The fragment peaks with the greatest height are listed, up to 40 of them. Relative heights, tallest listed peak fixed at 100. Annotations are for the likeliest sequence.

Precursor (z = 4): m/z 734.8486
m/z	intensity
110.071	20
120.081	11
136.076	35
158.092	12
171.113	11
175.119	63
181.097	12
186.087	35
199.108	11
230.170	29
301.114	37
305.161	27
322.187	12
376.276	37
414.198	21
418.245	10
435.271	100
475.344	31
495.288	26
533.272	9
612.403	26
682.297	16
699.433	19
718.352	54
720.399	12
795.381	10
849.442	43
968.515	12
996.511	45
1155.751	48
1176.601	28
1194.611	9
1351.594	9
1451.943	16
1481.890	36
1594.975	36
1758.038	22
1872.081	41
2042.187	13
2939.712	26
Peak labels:
175.12	y1
322.19	y2
682.30	y5
795.38	y6
1351.59	y11
495.29	b2
720.40	b4
849.44	b5
996.51	b6
1194.61	b8
158.09	y1-NH3
305.16	y2-NH3
1176.60	b8-H2O
968.52	a6
110.07	imm(H)
120.08	imm(F)
136.08	imm(Y)
230.17	tag ion
Assignment: [TMT6plex]-HQPQEFPTYVEPTNDEIC[Carbamidomethyl]EAFR (probable)
Elemental formula: C127[13C]4H191N32[15N]O42S; Precursor error: +0.1 ppm; Matched intensity: 39%; Cleavages seen: 10 of 21; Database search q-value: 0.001; Order not shown by the fragments: H1-Q2, P3-Q4, P7-T8, Y9-E11, P12-E16, C18-A20

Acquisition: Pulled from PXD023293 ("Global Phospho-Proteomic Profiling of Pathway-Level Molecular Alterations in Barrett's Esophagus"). Organism: Homo sapiens. Conditions of this sample: material: esophageal biopsy; multiplexed: Barrett's esophagus, paired adjacent normal and non-Barrett's control biopsies. The enzyme used for digestion was trypsin. The instrument in this experiment was Q Exactive HF-X. These are deconvoluted peaks, so an ion of higher charge, the precursor included, can appear at its 1+ m/z.